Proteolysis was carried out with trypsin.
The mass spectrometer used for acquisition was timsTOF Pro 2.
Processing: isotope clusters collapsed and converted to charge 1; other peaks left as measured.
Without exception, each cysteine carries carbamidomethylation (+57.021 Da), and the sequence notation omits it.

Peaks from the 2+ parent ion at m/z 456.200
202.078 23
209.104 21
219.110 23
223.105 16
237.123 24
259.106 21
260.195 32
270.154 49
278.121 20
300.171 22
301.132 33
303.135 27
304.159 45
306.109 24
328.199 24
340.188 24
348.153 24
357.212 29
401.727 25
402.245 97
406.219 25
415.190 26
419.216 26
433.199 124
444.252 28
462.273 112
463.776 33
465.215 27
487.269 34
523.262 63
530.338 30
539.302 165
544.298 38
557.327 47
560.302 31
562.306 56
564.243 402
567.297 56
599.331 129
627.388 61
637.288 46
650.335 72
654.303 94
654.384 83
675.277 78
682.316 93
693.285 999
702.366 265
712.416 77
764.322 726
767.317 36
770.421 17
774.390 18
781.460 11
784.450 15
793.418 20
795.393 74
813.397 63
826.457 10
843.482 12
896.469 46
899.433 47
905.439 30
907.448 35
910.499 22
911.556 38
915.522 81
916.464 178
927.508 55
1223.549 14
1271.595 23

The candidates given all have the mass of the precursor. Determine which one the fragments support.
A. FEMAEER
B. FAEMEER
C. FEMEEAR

B fits best.

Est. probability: 0.99
Annotation: 219.110 [b2], 304.159 [y2], 348.153 [b3], 415.190 [y3-H2O], 433.199 [y3], 564.243 [y4], 675.277 [y5-H2O], 693.285 [y5], 764.322 [y6]